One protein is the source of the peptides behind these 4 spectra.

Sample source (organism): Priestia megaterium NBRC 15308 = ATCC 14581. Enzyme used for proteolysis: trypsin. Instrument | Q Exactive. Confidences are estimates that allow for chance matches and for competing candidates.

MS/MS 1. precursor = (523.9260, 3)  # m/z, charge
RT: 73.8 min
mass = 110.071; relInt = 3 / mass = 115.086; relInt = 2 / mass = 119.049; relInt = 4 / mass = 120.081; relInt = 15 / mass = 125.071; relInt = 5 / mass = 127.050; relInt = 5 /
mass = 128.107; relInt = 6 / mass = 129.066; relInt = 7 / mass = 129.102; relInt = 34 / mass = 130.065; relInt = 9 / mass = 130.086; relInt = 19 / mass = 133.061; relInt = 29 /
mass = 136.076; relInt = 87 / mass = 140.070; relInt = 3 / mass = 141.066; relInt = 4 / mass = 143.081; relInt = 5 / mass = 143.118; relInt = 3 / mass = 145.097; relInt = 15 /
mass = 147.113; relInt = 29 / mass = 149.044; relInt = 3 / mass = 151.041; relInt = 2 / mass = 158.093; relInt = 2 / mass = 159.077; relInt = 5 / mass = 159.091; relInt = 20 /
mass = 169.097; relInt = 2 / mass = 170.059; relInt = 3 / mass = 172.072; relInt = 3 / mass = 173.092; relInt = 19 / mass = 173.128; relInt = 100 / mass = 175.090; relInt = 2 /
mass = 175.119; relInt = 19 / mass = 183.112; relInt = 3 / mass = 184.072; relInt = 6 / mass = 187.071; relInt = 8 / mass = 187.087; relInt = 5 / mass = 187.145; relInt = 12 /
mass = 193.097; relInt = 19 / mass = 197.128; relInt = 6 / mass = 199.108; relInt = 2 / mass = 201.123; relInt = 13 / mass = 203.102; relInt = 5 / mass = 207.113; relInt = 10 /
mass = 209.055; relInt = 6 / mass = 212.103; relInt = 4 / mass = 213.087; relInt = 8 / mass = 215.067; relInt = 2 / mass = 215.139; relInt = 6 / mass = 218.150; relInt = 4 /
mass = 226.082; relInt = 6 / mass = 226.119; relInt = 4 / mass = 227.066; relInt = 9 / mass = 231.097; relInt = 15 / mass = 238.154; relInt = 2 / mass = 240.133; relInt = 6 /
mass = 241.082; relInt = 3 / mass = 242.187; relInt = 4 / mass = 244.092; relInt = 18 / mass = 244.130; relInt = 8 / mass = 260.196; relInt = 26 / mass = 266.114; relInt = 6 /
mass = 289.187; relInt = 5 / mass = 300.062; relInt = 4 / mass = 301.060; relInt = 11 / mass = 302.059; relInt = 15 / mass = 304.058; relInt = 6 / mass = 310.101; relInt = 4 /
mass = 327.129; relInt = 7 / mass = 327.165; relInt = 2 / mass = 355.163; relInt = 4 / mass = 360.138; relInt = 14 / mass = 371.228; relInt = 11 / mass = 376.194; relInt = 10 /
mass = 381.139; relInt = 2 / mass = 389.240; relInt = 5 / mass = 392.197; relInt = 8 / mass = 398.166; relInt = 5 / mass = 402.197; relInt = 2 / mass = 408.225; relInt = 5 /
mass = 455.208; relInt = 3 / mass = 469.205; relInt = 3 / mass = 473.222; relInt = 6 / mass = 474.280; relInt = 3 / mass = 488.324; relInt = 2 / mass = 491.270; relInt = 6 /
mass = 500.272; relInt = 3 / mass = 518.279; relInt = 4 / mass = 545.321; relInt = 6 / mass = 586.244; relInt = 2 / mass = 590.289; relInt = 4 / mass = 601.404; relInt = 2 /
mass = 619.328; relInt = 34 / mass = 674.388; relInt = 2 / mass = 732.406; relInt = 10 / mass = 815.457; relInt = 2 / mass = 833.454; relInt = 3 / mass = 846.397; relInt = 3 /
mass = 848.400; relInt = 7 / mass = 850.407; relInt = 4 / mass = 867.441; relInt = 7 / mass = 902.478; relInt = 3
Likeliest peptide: DQTAAYSTLTEELK, 0.99
Assignments: 129.10 is y1-H2O | 130.09 is y1-NH3 | 136.08 is immonium Y | 147.11 is y1 | 226.08 is b2-H2O | 226.12 is int TAA-H2O | 227.07 is b2-NH3 | 242.19 is y2-H2O | 244.09 is b2 | 244.13 is int TAA | 260.20 is y2 | 327.13 is b3-H2O | 360.14 is int TEE | 371.23 is y3-H2O | 389.24 is y3 | 398.17 is b4-H2O | 408.23 is y7-H2O 2+ | 469.21 is b5-H2O | 473.22 is int LTEE | 500.27 is y4-H2O | 518.28 is y4 | 619.33 is y5 | 732.41 is y6 | 815.46 is y7-H2O | 833.45 is y7 | 902.48 is y8-H2O

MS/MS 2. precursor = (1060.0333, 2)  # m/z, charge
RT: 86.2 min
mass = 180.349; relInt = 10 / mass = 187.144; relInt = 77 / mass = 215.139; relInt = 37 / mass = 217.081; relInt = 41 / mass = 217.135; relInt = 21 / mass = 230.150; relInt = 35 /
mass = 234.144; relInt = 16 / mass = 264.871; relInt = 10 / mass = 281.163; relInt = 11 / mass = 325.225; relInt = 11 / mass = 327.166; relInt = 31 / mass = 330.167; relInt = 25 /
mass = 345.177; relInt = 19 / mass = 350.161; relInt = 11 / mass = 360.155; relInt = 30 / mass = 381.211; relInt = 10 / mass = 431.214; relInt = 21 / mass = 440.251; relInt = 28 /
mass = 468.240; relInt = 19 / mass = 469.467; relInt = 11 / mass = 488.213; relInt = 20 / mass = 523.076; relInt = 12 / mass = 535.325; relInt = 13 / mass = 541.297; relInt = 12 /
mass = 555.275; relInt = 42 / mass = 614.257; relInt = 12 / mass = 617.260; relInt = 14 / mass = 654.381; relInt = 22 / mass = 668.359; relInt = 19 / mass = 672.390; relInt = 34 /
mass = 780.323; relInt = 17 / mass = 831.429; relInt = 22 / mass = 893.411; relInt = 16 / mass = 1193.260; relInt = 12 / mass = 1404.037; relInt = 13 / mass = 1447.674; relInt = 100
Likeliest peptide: TIDTKLPFDQEYISSFSK, 0.99
Assignments: 187.14 is a2 | 215.14 is b2 | 217.08 is int DT | 230.15 is int TK | 234.14 is y2 | 327.17 is int DTK-H2O | 330.17 is b3 | 345.18 is int DTK | 360.16 is int PFD | 381.21 is y3 | 431.21 is b4 | 468.24 is y4 | 488.21 is int PFDQ | 541.30 is b5-H2O | 555.28 is y5 | 654.38 is b6-H2O | 668.36 is y6 | 672.39 is b6 | 780.32 is int PFDQEY | 831.43 is y7 | 1447.67 is y12

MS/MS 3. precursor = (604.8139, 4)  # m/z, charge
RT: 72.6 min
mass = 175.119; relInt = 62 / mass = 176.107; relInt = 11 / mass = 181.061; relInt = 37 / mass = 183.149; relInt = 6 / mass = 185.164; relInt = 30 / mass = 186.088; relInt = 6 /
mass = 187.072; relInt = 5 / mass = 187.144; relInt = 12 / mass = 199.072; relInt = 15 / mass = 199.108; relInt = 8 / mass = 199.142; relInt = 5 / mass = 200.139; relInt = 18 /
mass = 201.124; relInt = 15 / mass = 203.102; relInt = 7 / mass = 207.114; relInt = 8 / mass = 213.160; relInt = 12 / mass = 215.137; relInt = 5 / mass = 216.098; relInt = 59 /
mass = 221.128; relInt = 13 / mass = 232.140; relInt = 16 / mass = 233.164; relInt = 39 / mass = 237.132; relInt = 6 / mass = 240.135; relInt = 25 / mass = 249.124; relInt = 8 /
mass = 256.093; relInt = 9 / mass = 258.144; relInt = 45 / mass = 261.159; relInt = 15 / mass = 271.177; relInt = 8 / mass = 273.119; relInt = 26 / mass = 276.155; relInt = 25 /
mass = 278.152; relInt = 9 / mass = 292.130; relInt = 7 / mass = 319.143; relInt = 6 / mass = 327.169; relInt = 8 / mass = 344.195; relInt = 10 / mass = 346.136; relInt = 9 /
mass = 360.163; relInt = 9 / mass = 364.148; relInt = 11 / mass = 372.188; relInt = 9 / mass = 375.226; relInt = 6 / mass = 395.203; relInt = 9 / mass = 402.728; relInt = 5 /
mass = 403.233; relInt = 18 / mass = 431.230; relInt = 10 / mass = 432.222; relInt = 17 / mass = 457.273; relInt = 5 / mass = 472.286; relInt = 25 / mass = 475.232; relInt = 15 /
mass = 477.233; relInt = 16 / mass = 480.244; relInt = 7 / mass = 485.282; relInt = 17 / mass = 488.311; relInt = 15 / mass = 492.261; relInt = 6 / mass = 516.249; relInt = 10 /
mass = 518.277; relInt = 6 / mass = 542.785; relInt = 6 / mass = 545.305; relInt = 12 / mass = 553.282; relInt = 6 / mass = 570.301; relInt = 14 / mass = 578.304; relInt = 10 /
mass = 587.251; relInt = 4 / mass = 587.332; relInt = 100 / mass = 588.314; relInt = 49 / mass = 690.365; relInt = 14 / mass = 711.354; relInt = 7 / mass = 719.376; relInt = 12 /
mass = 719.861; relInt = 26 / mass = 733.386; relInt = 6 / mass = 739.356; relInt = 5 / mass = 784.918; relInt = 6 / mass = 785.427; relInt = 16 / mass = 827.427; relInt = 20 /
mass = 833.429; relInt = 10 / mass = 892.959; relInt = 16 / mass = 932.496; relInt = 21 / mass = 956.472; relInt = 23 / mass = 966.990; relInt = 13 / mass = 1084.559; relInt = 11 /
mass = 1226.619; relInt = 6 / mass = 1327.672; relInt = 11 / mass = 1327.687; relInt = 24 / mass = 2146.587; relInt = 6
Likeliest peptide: SQGVIFTDIQTAAKEHSDLVEK, 0.99
Assignments: 199.07 is b2-NH3 | 216.10 is b2 | 256.09 is b3-NH3 | 258.14 is y2-H2O | 271.18 is int AAK | 273.12 is b3 | 276.16 is y2 | 344.20 is a4 | 364.15 is int FTD | 372.19 is b4 | 375.23 is y3 | 395.20 is int KEH | 477.23 is int IFTD | 488.31 is y4 | 542.79 is y9 2+ | 578.30 is y10 2+ | 690.37 is y6 | 719.38 is y13-H2O 2+ | 719.86 is y13-NH3 2+ | 733.39 is b7 | 784.92 is y14 2+ | 827.43 is y7 | 833.43 is y15-H2O 2+ | 892.96 is y16 2+ | 956.47 is y8 | 1084.56 is y9 | 1327.69 is y12

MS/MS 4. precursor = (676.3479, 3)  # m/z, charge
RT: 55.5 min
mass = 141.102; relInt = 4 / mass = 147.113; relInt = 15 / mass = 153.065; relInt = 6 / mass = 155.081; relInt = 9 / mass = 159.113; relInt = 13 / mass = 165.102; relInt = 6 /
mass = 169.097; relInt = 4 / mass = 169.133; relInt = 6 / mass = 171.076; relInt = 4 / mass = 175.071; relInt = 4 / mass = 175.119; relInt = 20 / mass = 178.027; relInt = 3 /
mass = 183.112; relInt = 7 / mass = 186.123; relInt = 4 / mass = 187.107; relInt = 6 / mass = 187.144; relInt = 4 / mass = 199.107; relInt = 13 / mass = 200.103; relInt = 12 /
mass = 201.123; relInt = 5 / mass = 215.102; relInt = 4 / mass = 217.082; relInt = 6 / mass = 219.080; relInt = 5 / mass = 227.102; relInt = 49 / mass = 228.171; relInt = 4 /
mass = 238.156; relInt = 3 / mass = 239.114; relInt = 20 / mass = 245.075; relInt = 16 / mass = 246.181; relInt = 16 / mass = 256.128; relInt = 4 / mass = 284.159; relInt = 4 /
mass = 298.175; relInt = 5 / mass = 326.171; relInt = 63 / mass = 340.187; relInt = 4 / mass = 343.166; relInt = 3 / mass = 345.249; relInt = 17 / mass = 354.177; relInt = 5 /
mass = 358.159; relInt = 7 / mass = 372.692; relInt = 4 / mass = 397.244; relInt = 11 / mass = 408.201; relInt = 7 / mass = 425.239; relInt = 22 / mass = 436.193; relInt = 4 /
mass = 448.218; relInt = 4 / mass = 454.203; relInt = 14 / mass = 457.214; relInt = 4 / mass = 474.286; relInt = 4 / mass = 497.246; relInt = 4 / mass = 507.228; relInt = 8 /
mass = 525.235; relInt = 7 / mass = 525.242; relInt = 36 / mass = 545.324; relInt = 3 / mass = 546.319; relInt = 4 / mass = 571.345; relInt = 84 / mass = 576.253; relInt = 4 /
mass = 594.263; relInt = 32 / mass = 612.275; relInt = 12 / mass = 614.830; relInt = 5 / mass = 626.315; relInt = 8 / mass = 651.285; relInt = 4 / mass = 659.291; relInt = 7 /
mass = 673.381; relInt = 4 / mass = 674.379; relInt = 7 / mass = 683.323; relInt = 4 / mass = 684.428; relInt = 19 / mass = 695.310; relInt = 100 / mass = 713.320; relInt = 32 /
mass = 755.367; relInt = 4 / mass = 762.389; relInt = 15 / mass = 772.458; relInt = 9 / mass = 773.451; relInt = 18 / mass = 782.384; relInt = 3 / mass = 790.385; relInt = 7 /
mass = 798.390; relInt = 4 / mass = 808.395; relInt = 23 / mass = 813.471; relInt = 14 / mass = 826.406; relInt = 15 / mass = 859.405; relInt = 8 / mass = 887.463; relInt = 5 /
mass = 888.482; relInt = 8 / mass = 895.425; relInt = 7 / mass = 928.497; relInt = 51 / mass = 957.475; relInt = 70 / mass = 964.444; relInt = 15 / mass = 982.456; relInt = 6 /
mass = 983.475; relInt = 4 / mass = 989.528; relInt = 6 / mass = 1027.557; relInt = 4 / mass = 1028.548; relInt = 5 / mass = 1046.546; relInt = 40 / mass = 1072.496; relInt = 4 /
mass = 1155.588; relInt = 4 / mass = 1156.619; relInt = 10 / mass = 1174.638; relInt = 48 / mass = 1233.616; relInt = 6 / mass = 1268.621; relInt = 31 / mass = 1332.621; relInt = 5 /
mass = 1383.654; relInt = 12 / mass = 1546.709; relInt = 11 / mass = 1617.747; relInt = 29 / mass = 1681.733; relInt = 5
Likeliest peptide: HTSQASTISSVDELPEVVK, 0.99
Assignments: 147.11 is y1 | 159.11 is int SV-CO | 169.10 is int SV-H2O | 175.07 is int SS | 183.11 is int IS-H2O | 187.11 is int SV | 199.11 is int PE-CO | 201.12 is int IS | 215.10 is int VD | 217.08 is int DE-CO | 227.10 is int PE | 228.17 is y2-H2O | 239.11 is b2 | 245.08 is int DE | 246.18 is y2 | 326.17 is int PEV | 340.19 is int ELP | 345.25 is y3 | 358.16 is int DEL | 425.24 is int PEVV | 436.19 is b4-H2O | 448.22 is b9-H2O 2+ | 454.20 is b4 | 497.25 is a5 | 507.23 is b5-H2O | 525.24 is b5 | 571.35 is y5 | 594.26 is b6-H2O | 612.28 is b6 | 684.43 is y6 | 695.31 is b7-H2O | 713.32 is b7 | 808.40 is b8-H2O | 813.47 is y7 | 826.41 is b8 | 895.43 is b9-H2O | 928.50 is y8 | 982.46 is b10-H2O | 1027.56 is y9
Looks chimeric with: GAAM[+15.9949]AYDM[+15.9949]IDAAPEERER, 3+, precursor 676.63. Ions: 175.12 is y1 | 200.10 is b3 | 957.48 is y8 | 1072.50 is y9 | 1332.62 is y11

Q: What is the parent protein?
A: FeS assembly protein SufD (sufD, A0A0B6AN83).

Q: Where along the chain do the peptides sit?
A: TIDTKLPFDQEYISSFSK (2-19), HTSQASTISSVDELPEVVK (62-80), DQTAAYSTLTEELK (96-109), SQGVIFTDIQTAAKEHSDLVEK (110-131).

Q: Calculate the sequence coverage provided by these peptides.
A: 73 of 435 residues, which is 17%.